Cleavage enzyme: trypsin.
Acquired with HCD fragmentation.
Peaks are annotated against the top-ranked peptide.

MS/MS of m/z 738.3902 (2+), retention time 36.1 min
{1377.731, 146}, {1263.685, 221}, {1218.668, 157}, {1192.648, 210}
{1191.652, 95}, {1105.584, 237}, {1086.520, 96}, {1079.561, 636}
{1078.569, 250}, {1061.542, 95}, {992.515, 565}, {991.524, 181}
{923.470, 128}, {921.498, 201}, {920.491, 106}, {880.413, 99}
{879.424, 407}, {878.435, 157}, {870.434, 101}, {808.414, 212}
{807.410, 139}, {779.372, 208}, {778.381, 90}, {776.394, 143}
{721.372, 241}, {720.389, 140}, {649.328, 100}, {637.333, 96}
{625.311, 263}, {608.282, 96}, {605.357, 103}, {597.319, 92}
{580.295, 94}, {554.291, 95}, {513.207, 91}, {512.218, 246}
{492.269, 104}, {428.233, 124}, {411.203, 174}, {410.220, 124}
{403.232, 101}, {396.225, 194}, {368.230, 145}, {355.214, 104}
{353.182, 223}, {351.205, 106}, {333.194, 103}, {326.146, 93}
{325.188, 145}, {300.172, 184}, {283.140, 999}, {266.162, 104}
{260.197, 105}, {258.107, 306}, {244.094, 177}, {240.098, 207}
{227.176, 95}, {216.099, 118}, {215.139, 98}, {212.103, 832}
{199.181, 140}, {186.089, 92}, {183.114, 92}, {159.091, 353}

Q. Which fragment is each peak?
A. {"b2-H2O": 240.098, "b2": 258.107, "y2": 260.197, "b3-H2O": 353.182, "y5": 649.328, "y7": 879.424, "y8": 992.515, "y9": 1105.584, "y10": 1218.668}

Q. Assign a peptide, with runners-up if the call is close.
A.
1. EQILLTEMEELK - almost certain

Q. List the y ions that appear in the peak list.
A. y2, y5, y7, y8, y9 and y10.